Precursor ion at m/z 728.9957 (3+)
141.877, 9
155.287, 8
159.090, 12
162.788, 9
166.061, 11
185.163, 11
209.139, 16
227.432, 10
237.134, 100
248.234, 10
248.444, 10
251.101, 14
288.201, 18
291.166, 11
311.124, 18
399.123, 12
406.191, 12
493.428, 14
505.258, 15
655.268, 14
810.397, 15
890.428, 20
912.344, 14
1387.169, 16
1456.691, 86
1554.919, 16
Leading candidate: HVDQEDAIEAYHGVCQTNR - about even, 60%
Annotation: {"237.134": "b2", "209.139": "a2"}

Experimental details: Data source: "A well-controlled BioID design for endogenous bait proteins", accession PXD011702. The sample was taken from Homo sapiens. HCT116 cells, doxorubicin 1 µM and biotin 50 µM for 24 h, RIPA lysis, streptavidin bead enrichment of biotinylated proteins, on-bead trypsin digestion, label-free LC-MS/MS on Q Exactive (HCD). Recorded for this sample: strain: HCT116; material: cells; treatment: doxorubicin and biotin; dose: doxorubicin 1 µM; biotin 50 µM; time: 24 h; medium: McCoy's 5A with dialyzed FBS; extract: streptavidin enrichment of biotinylated proteins. Enzymatic digestion was performed using trypsin. Mass spectrometer used: Q Exactive. Processing: isotope clusters collapsed and converted to charge 1; other peaks left as measured.